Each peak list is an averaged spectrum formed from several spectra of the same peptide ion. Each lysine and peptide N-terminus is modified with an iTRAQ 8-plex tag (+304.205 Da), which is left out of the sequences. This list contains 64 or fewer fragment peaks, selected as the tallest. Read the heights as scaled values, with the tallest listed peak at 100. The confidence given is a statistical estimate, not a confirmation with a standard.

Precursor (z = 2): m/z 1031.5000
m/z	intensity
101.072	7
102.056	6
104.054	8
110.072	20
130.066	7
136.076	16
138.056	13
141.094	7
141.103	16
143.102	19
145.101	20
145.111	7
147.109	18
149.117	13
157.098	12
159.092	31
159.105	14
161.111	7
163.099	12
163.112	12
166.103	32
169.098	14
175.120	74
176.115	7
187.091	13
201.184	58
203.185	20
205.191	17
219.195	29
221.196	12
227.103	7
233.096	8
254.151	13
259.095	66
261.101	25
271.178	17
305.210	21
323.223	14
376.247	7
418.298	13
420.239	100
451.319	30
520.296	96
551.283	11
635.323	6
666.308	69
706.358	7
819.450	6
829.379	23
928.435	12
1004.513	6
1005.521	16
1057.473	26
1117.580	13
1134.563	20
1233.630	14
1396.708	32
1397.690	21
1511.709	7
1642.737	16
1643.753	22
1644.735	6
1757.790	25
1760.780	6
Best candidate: DMDYVEWLADTMIR
Reliability: 0.99
Other possibilities: none
PTMs: only the fixed ones | Chemical formula: C84[13C]7H140N21[15N]O28S2 | Theoretical neutral mass: 2060.9854 Da | Explained intensity: 52% | Protein: Protease 3 (ptrA, P05458) | Position in protein: 408-421 | Organism: Escherichia coli | Order not fixed by the main ion series: M12-I13
Labelled peaks: 102.056 = imm. E | 104.054 = imm. M | 136.076 = imm. Y | 159.092 = imm. W | 175.120 = y1 | 233.096 = int. TM | 271.178 = y2-NH3 | 305.210 = cleaved tag | 420.239 = b1 | 520.296 = y4 | 551.283 = b2 | 635.323 = y5 | 666.308 = b3 | 706.358 = y6 | 819.450 = y7 | 829.379 = b4 | 928.435 = b5 | 1005.521 = y8 | 1057.473 = b6 | 1134.563 = y9 | 1233.630 = y10 | 1396.708 = y11 | 1397.690 = y11 isotope | 1511.709 = y12 | 1642.737 = y13 | 1643.753 = b11 | 1644.735 = b11 isotope

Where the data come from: Sample source (organism): Escherichia coli. Fragmentation technique: HCD.